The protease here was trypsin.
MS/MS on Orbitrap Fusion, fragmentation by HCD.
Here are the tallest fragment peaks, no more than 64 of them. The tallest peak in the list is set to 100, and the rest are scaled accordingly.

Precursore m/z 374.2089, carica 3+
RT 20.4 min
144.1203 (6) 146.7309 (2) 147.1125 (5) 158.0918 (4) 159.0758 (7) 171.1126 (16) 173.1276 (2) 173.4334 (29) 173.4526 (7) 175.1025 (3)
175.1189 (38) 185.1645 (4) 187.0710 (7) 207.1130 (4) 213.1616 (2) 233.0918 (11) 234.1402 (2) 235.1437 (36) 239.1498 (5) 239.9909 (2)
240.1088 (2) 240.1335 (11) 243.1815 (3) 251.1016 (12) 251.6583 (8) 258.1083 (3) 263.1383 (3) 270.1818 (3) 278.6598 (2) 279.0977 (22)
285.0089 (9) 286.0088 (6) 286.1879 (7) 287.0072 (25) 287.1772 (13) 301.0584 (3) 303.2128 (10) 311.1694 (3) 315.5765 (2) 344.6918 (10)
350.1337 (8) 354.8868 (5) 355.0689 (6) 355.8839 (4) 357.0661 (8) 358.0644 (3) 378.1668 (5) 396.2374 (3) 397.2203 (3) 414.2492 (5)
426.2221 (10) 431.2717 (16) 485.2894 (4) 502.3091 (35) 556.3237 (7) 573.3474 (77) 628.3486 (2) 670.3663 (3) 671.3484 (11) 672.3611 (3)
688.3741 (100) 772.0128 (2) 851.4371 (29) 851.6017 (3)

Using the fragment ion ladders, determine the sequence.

The 3+ precursor at m/z 374.2089 corresponds to a neutral mass of 1119.605 Da.

y series (read from the C-terminus; start 19.018, water plus a proton):
y1 175.1189: +156.1011 = R
y2 303.2128: +128.0939 = K
y3 431.2717: +128.0589 = Q
y4 502.3091: +71.0374 = A
y5 573.3474: +71.0383 = A
y6 688.3741: +115.0267 = D
y7 851.4371: +163.0630 = Y
Between the last y ion and the whole peptide (MH+): 269.18 = a gap that fits L/I + R (order open)

b series | from N-terminus | start H+ (1.007):
b2 171.1126: +170.1053 = a gap that fits A + V, or G + L/I (order open)
b3 270.1818: +99.0692 = V

Combined: <170.1053>VYDAAQKR. These steps give only the mass of each gap.

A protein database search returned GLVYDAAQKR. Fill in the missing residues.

- GL: calculated 170.106, observed 170.1053
Total: 1119.604 Da calculated, 1119.605 Da from the precursor.

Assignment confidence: 0.99
Peak annotations: 688.37 -> y6 | 573.35 -> y5 | 175.12 -> y1 | 235.14 -> internal-VY-28 | 502.31 -> y4 | 851.44 -> y7 | 279.10 -> internal-YD | 431.27 -> y3 | 171.11 -> b2 | 287.18 -> y5^2 | 251.10 -> internal-YD-28 | 671.35 -> y6-17 | 344.69 -> y6^2 | 426.22 -> y7^2 | 303.21 -> y2 | 251.66 -> y4^2 | 350.13 -> internal-YDA | 187.07 -> internal-DA | 286.19 -> y2-17 | 159.08 -> internal-DA-28 | 556.32 -> y5-17 | 414.25 -> y3-17 | 378.17 -> internal-VYD | 158.09 -> y1-17 | 185.16 -> internal-LV-28 | 270.18 -> b3 | 258.11 -> internal-DAA | 670.37 -> y6-18 | 263.14 -> internal-VY | 213.16 -> internal-LV